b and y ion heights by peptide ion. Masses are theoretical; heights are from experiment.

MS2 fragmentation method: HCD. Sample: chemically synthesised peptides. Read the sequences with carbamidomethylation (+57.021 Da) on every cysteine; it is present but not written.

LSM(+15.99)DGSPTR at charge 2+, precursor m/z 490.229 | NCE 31
175.119 290 y1
201.123 210 b2
373.219 390 y3
390.171 170 y7 2+
433.687 180 y8 2+
460.251 90 y4
517.273 589 y5
632.300 999 y6
779.335 330 y7
866.367 340 y8

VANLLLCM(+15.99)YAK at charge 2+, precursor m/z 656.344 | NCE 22
147.113 110 y1
171.113 180 b2
218.150 80 y2
285.156 410 b3
381.213 60 y3
398.240 340 b4
457.727 10 y7 2+
511.324 300 b5
514.269 20 y8 2+
528.249 70 y4
571.291 240 y9 2+
606.809 80 y10 2+
624.408 90 b6
688.279 569 y5
784.439 20 b7
801.363 999 y6
914.447 819 y7
931.474 20 b8
1027.531 190 y8
1094.537 20 b9
1141.574 200 y9
1165.574 70 b10
1212.612 50 y10

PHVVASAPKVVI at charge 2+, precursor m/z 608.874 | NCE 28
132.102 40 y1
231.170 90 y2
235.119 999 b2
330.239 20 y3
334.187 300 b3
380.211 10 b8 2+
433.256 160 b4
444.259 120 b9 2+
458.334 10 y4
493.793 879 b10 2+
504.293 150 b5
543.327 619 b11 2+
555.386 190 y5
560.348 170 y11 2+
591.325 100 b6
626.424 50 y6
662.362 320 b7
713.456 90 y7
759.415 20 b8
784.493 160 y8
883.561 310 y9
887.510 80 b9
982.630 320 y10
986.578 70 b10
1085.647 40 b11

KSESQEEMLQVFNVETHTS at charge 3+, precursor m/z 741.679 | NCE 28
104.052 140 Imm-M
106.050 130 y1
207.098 30 y2
344.156 210 y3
409.680 160 b7 2+
445.204 240 y4
467.717 110 y8 2+
475.200 200 b8 2+
517.251 40 y9 2+
531.742 280 b9 2+
560.267 80 b5
574.247 390 y5
581.280 100 y10 2+
595.772 280 b10 2+
645.306 340 b11 2+
673.315 300 y6
787.358 569 y7
818.353 529 b7
825.396 130 b14 2+
934.427 929 y8
949.393 999 b8
1033.495 400 y9
1062.477 490 b9
1161.553 150 y10
1190.536 430 b10
1289.604 130 b11

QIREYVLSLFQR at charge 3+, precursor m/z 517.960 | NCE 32
175.119 100 y1
225.627 10 y3 2+
282.169 30 y4 2+
303.178 90 y2
345.682 60 b5 2+
382.227 20 y6 2+
395.216 40 b6 2+
398.251 20 b3
450.246 559 y3
527.294 60 b4
563.330 320 y4
650.362 999 y5
655.864 50 y10 2+
689.380 10 b11 2+
690.357 390 b5
712.406 10 y11 2+
763.446 410 y6
789.425 569 b6
862.515 20 y7
902.509 100 b7
989.541 60 b8

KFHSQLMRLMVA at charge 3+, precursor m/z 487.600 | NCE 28
189.123 150 y2
250.634 10 b4 2+
276.171 10 b2
314.664 40 b5 2+
371.206 50 b6 2+
413.230 60 b3
500.262 20 b4
514.777 70 b8 2+
571.319 290 b9 2+
589.349 40 y5
593.315 20 y10 2+
628.320 240 b5
636.839 999 b10 2+
666.849 40 y11 2+
686.373 390 b11 2+
720.390 110 y6
833.474 90 y7

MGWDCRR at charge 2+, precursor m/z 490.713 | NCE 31
175.119 999 y1
189.069 303 b2
303.642 242 y4 2+
331.220 30 y2
375.149 151 b3
396.682 333 y5 2+
425.193 696 y6 2+
490.175 333 b4
606.278 91 y4
806.307 182 b6
849.378 61 y6

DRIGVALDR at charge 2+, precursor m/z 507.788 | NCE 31
175.119 360 y1
272.135 60 b2
385.219 10 b3
403.230 10 y3
450.275 999 y8 2+
474.267 60 y4
541.309 30 b5
573.336 20 y5
612.346 50 b6
630.357 130 y6
725.430 70 b7
743.441 110 y7
840.457 240 b8

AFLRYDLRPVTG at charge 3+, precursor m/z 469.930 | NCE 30
177.087 120 y2
219.113 80 b2
373.208 20 y4
518.290 80 b8 2+
529.309 30 y5
538.796 70 y9 2+
566.817 70 b9 2+
595.338 999 y10 2+
616.351 310 b10 2+
642.393 120 y6
666.875 90 b11 2+
668.872 380 y11 2+
757.420 10 y7
766.388 130 b6
920.484 20 y8